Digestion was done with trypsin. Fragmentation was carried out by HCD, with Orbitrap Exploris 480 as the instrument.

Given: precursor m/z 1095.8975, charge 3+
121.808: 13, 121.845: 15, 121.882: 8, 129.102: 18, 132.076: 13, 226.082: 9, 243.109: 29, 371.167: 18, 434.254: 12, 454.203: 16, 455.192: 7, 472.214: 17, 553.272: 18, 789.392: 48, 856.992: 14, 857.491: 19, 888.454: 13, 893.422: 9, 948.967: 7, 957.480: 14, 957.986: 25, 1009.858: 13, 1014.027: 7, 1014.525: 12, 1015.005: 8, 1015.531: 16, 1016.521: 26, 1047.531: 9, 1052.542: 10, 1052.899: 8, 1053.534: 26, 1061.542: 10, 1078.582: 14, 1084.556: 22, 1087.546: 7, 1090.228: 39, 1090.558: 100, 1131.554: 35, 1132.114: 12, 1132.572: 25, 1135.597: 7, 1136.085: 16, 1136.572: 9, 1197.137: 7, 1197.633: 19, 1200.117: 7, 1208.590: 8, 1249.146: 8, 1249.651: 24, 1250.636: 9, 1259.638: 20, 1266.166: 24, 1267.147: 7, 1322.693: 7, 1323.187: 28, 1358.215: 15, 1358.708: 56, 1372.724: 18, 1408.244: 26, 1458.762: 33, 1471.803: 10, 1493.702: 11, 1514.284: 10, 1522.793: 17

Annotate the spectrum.
434.254 (y3 +MRK), 789.392 (y6 +PEE), 888.454 (y7 +V), 1016.521 (y8 +Q), 1131.554 (y9 +D), 1259.638 (y10 +K), 1372.724 (y11 +L), 1471.803 (y12 +V), 856.992 (y14^2 +LK), 1197.137 (y20^2), 1322.693 (y22^2 +NH), 1358.215 (y23^2 +A), 243.109 (b2 +NQ), 371.167 (b3 +Q), 472.214 (b4 +T), 893.422 (b8), 1208.590 (b11 +MAI), 957.480 (b17^2), 1014.027 (b18^2 +L), 1135.597 (b20^2 +KD), 1249.146 (b22^2 +QV), 129.102 (y1-18), 226.082 (b2-17), 454.203 (b4-18), 455.192 (b4-17), 553.272 (b5-18), 948.967 (b17-17^2), 1090.228 (p-17^3), 857.491 (y14^2 isotope), 957.986 (b17^2 isotope), 1014.525 (b18^2 isotope), 1090.558 (p-17^3 isotope), 1197.633 (y20^2 isotope), 1249.651 (b22^2 isotope)

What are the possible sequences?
{"NQQTVANHMAIYSDLKVLKDQVPEEMRK": "99%"}

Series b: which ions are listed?
b2, b3, b4, b8, b11, b17, b18, b20 and b22.

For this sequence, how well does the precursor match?
m/z (calc) = 1095.8955; error = +1.9 ppm.

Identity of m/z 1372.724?
The peak at m/z 1372.724 is assigned to y11, which represents the last 11 residues (LKDQVPEEMRK), charge 1+.

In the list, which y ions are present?
y3, y6, y7, y8, y9, y10, y11, y12, y14, y20, y22 and y23.